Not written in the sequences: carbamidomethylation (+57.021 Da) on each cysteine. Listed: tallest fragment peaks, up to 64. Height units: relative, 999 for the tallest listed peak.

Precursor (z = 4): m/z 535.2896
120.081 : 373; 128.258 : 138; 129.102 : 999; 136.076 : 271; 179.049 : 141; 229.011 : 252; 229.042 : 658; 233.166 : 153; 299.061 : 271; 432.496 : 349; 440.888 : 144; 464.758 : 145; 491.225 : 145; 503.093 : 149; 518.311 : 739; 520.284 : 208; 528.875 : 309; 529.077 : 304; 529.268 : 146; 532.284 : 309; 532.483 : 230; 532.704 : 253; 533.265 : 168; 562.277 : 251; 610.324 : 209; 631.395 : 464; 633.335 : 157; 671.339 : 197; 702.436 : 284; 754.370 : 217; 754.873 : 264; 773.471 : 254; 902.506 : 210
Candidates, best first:
  KVDDDRKHEIEAAIVRIM (prob. 90%)
Chemical formula: C91H156N28O29S
Precursor mass error: -1.0 ppm
Share of listed intensity explained: 29%
Backbone bonds with an ion: 6 of 17
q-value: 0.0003
Organism: Homo sapiens
Stretches of unproven order: K1-E9, V15-M18
Identified fragments:
y4 518.31
b9 2+ 562.28
y5 631.40
y6 702.44
b13 2+ 754.37
b13 2+ 13C 754.87
y7 773.47
y8 902.51

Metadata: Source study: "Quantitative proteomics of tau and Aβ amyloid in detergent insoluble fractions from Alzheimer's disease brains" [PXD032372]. Sampled organism(s): Homo sapiens. Sample details: material: frontal cortex; clinical group: Alzheimer's disease. Proteins were proteolysed with Lys-N. Mass spectrometer: Orbitrap Eclipse. Fragmentation method: HCD.